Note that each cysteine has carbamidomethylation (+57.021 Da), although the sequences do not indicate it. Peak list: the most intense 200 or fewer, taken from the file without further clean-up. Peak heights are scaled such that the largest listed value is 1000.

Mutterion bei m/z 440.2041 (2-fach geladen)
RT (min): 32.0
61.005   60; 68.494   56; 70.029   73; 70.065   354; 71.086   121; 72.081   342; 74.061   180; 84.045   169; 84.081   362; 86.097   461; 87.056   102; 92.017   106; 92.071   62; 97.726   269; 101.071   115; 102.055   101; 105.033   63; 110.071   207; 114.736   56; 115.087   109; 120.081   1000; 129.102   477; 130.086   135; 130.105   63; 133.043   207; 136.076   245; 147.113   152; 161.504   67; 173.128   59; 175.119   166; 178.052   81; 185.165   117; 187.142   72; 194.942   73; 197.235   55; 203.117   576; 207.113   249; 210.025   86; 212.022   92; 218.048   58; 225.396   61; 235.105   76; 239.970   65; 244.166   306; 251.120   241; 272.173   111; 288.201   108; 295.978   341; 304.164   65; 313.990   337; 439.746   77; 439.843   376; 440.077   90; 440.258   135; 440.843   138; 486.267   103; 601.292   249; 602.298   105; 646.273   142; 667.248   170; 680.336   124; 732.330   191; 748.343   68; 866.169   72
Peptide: FMDNQPK
ID confidence: almost certain, 99%
Chemical formula: C38H58N10O12S
Monoisotopic mass: 878.3956 Da
Bond coverage: 5 of 6
Observed mass: 878.394 Da
Annotation: [(70.065, "P immonium"), (84.045, "Q-NH3 immonium"), (84.081, "K-NH3 immonium"), (87.056, "N immonium"), (101.071, "Q immonium"), (120.081, "F immonium"), (129.102, "y1-H2O"), (130.086, "y1-NH3"), (130.105, "y1-H2O 13C"), (147.113, "y1"), (244.166, "y2"), (251.120, "a2"), (486.267, "y4"), (601.292, "y5"), (602.298, "y5 13C"), (732.330, "y6")]

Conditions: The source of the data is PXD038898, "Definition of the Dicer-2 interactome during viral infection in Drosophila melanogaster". Sample organism: Drosophila melanogaster. Sample details: material: whole adult flies; extract: anti-GFP immunoprecipitate. Enzyme used for proteolysis: trypsin. The peptides were measured on Q Exactive.